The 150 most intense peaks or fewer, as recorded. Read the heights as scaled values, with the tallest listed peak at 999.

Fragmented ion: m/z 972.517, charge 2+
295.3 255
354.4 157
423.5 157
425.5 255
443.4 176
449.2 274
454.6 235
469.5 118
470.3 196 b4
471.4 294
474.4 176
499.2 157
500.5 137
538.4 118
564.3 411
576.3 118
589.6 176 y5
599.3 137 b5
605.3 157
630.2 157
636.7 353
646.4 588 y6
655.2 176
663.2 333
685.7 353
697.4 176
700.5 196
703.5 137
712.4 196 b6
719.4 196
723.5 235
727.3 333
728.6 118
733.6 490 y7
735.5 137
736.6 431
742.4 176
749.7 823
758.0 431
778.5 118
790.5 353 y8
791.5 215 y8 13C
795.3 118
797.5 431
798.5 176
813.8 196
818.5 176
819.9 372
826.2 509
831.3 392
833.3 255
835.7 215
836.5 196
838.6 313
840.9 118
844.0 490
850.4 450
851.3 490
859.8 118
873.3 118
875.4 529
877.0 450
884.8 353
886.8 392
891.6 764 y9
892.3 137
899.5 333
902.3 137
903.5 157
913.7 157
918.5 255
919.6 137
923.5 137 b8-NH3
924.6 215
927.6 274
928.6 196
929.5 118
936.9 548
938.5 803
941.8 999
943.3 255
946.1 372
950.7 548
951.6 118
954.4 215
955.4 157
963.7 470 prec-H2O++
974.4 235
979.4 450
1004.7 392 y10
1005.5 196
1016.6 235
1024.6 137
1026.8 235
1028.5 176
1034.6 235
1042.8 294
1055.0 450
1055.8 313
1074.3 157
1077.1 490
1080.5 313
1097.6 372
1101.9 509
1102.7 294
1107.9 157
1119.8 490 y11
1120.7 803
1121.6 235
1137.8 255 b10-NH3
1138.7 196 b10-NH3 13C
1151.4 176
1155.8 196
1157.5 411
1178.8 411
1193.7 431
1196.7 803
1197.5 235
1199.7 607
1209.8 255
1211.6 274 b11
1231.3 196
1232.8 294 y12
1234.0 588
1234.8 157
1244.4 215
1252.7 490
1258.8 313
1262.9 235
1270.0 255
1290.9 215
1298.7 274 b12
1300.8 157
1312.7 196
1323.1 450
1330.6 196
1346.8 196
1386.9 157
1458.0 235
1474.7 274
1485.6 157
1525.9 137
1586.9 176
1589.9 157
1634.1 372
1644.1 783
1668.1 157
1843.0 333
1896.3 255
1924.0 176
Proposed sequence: IQDIEIIDLTGSGNNTLK
Reliability: 0.70
Lower-ranked matches: IQDIEIIDITGSGNNTLK, 0.20
I/L variants: identical fragment masses.
Observed mass: 1943.019 Da

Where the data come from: Species listed for the study: Bathymodiolus thermophilus and Bathymodiolus azoricus. Recorded for this sample: material: gill tissue. The peptides result from digestion with trypsin. Fragments were measured at unit resolution, so match them within 0.5 m/z.